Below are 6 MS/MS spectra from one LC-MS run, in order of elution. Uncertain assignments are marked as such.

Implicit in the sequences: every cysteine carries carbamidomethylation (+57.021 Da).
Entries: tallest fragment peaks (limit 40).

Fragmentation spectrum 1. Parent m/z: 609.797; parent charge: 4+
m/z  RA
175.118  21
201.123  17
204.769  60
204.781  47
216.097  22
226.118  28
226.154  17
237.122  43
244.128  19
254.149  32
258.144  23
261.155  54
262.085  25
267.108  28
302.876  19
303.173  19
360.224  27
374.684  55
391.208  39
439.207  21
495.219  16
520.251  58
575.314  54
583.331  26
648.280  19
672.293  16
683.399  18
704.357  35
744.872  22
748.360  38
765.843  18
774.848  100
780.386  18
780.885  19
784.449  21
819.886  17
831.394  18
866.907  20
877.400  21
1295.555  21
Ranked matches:
1) [Delta:H(2)C(2)]-VQHELDEAEERADIAESQVNK 85%
Share of listed intensity explained: 67%
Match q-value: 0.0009
Ions assigned:
261.155 y2+
360.224 y3+
575.314 y5+
704.357 y6+
744.872 y13++
780.386 y14++
254.149 b2+
391.208 b3+
520.251 b4+
748.360 b6+
374.684 b6++
877.400 b7+
439.207 b7++
774.848 b13++
831.394 b14++
866.907 b15++
244.128 y2-NH3+
237.122 b2-NH3+
765.843 b13-H2O++
226.154 a2+
216.097 internal SQ
267.108 internal HE
495.219 internal HELD
780.885 y14++ 13C

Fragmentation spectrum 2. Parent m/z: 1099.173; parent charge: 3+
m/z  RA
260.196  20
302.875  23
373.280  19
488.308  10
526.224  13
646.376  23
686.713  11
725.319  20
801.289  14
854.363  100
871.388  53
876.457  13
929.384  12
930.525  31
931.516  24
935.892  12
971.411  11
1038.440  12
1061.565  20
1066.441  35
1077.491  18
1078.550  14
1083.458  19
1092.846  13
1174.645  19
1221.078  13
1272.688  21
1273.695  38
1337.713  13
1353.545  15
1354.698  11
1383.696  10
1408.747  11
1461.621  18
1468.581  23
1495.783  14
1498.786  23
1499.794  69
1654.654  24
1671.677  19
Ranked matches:
1) QREEQAEPDGTEDADKSAYLMGLNSADLLK isolated at M+1 80%
Ions assigned:
260.196 y2+
373.280 y3+
488.308 y4+
646.376 y6+
930.525 y9+
1061.565 y10+
1174.645 y11+
1337.713 y12+
1408.747 y13+
1495.783 y14+
871.388 b7+
1671.677 b15+
526.224 b4-NH3+
725.319 b6-NH3+
854.363 b7-NH3+
1066.441 b9-NH3+
1353.545 b12-NH3+
1468.581 b13-NH3+
1654.654 b15-NH3+
1092.846 p-H2O+++

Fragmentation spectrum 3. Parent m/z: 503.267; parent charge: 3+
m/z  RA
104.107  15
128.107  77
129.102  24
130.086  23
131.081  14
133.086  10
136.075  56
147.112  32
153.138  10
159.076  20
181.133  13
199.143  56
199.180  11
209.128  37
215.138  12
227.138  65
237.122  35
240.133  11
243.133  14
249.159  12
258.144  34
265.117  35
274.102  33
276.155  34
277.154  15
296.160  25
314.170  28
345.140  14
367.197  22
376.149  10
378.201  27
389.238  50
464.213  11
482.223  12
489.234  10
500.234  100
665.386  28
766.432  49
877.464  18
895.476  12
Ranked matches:
1) [Acetyl]-LASADIETYLLEK 90%
Share of listed intensity explained: 91%
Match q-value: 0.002
Ions assigned:
147.112 y1+
276.155 y2+
389.238 y3+
665.386 y5+
766.432 y6+
895.476 y7+
227.138 b2+
314.170 b3+
500.234 b5+
129.102 y1-H2O+
130.086 y1-NH3+
258.144 y2-H2O+
877.464 y7-H2O+
209.128 b2-H2O+
296.160 b3-H2O+
367.197 b4-H2O+
482.223 b5-H2O+
128.107 a1+
199.143 a2+
131.081 internal AS-CO
159.076 internal AS
215.138 internal IE-CO
237.122 internal TY-CO
243.133 internal IE
249.159 internal YL-CO
265.117 internal TY
274.102 internal SAD
277.154 internal YL
345.140 internal ASAD
378.201 internal TYL
136.075 Imm-Y

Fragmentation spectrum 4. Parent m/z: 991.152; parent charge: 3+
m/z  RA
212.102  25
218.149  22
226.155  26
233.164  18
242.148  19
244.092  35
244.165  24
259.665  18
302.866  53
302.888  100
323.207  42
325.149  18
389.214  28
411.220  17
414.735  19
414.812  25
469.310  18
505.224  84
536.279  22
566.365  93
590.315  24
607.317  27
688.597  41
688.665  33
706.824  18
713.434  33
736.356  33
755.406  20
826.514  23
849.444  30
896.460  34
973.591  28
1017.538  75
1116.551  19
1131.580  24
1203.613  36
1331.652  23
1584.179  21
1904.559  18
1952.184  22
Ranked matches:
1) YGPPCPPCPAPEFEGGPSVFLFPPKPK isolated at M+2 60%
Ions assigned:
244.165 y2+
469.310 y4+
566.365 y5+
713.434 y6+
826.514 y7+
973.591 y8+
226.155 y2-H2O+

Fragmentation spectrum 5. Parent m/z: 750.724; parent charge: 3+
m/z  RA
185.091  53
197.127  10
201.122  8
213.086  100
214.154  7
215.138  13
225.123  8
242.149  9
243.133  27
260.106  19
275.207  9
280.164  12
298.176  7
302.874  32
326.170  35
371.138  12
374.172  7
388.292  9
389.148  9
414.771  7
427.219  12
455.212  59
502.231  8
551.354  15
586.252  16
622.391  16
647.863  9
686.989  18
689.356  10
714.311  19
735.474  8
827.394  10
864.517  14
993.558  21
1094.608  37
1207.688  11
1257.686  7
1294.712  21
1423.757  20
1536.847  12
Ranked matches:
1) [Delta:H(2)C(2)]-ADLEMQIESLTEELAYLKK 90%
Share of listed intensity explained: 88%
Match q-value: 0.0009
Protein's organism: Homo sapiens
Ions assigned:
275.207 y2+
388.292 y3+
551.354 y4+
622.391 y5+
735.474 y6+
864.517 y7+
993.558 y8+
1094.608 y9+
1207.688 y10+
1294.712 y11+
647.863 y11++
1423.757 y12+
1536.847 y13+
213.086 b2+
326.170 b3+
455.212 b4+
586.252 b5+
714.311 b6+
827.394 b7+
185.091 a2+
298.176 a3+
427.219 a4+
197.127 internal LT-H2O
201.122 internal SL
214.154 internal QI-CO
215.138 internal LT
225.123 internal LE-H2O
242.149 internal QI
243.133 internal LE
260.106 internal MQ
371.138 internal EMQ-H2O
374.172 internal LEM
389.148 internal EMQ
502.231 internal LEMQ

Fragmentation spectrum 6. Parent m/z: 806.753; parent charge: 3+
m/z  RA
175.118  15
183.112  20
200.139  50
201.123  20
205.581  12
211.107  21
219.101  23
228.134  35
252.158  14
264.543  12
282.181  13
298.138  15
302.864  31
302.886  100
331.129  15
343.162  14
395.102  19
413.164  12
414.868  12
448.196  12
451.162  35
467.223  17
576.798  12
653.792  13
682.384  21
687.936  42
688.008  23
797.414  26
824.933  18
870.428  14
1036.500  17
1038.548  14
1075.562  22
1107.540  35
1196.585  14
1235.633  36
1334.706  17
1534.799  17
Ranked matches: not identified

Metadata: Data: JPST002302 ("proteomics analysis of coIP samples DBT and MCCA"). The origin of the sample is Mus musculus. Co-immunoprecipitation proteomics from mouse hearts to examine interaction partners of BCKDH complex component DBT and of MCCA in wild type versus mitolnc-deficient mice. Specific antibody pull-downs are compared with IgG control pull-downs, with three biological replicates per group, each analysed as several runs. Conditions of this sample: treatment: anti-MCCA antibody pull-down. The protein sample was treated with trypsin for digestion. Setup: Q Exactive, HCD.